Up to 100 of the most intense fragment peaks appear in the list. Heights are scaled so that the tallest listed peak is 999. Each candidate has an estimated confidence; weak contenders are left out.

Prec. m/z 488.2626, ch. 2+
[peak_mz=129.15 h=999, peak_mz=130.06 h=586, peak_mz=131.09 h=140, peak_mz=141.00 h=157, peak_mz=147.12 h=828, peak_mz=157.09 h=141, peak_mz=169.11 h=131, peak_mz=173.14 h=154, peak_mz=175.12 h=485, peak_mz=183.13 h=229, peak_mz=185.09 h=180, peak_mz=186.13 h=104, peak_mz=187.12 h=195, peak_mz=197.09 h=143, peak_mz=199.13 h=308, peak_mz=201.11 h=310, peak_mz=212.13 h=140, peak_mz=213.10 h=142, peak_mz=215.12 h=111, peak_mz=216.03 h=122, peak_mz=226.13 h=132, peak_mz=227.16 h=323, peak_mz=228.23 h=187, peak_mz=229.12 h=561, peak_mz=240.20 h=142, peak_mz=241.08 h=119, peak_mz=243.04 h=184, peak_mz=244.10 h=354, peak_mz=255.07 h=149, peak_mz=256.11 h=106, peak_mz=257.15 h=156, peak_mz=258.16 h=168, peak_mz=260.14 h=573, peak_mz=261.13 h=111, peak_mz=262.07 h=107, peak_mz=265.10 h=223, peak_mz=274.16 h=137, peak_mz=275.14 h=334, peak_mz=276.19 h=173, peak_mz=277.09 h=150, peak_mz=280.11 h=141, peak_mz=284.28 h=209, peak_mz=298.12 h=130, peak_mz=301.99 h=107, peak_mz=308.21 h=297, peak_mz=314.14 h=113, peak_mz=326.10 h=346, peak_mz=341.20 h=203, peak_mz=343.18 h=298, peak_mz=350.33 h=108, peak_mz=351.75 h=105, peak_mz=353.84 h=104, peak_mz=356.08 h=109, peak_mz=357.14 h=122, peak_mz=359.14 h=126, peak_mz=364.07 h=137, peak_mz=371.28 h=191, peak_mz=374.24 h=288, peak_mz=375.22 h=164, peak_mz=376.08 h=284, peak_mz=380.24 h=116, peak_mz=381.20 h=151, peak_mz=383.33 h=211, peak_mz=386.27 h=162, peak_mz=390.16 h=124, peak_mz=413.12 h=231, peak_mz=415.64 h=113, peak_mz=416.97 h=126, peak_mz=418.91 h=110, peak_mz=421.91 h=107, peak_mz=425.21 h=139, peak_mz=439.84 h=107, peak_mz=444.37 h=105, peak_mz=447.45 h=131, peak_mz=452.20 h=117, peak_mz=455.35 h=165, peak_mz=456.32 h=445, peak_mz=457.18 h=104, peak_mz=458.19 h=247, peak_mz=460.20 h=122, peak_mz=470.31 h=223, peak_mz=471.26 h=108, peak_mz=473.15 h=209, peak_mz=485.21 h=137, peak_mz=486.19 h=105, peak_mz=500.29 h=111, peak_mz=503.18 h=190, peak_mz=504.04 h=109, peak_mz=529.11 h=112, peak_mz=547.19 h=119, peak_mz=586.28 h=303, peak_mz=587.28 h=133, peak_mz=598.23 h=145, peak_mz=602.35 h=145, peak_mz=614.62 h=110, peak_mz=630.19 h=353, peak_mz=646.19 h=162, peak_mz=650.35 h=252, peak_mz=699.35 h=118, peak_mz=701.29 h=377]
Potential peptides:
* [Gln->pyro-Glu]-QTLM[Oxidation]EVKK (confident, 99%)
PTMs: cyclisation to pyroglutamate on the N-terminus and oxidation on M4
Theoretical neutral mass: 974.5107 Da
Precursor error: -0.0 ppm
Protein: Hexokinase-1 (Hk1, P05708)
Order taken from the database: Q1-T2
Fragment annotation:
147.12,y1
701.29,b6
326.10,b3
275.14,y2
374.24,y3
650.35,y5
473.15,b4
185.09,a2
258.16,y2-NH3
257.15,y2-H2O
213.10,b2
298.12,a3

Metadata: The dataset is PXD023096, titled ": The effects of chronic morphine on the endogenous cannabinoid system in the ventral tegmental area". The sample comes from Rattus norvegicus. Sample details: strain: Sprague Dawley; material: ventral tegmental area tissue; extract: RIPA lysate, SDS-PAGE in-gel trypsin digest. Instrument = Orbitrap Fusion Lumos. Fragments were measured at unit resolution, so match them within 0.5 m/z.